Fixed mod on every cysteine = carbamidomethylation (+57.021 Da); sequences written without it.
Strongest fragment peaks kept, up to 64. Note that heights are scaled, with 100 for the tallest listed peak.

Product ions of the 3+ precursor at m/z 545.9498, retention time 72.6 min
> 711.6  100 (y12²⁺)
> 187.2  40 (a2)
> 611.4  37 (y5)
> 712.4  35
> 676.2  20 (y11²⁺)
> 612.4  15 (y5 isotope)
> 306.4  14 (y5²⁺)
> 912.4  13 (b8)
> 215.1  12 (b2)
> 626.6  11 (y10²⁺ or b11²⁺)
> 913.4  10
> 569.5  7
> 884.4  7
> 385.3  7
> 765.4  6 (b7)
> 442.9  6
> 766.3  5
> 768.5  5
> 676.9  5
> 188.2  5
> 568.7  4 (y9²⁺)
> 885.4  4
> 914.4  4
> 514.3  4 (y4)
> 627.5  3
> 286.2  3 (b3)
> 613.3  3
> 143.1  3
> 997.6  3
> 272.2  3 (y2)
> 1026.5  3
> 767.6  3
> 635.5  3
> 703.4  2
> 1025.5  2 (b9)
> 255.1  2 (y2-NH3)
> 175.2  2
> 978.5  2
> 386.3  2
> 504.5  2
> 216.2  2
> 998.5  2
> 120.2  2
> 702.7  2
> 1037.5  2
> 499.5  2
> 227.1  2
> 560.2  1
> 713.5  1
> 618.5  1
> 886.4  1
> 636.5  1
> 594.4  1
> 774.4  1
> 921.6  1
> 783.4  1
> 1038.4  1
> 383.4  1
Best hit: TLAVDENFLPELPR plus a sodium ion in place of a proton (+21.982 Da), site not determined
Match confidence: very likely
From protein: Leucine-rich repeat-containing protein 7 (LRRC7, Q96NW7)
Protein positions: 326-339

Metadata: Sample from Homo sapiens. Experimental condition: strain: HEK293T; material: cells; treatment: biotin; extract: streptavidin pull-down of biotinylated proteins. Protease used: trypsin. Spectra were acquired by HCD fragmentation; the instrument was Orbitrap Fusion. MS2 resolution: low (0.5 m/z tolerance).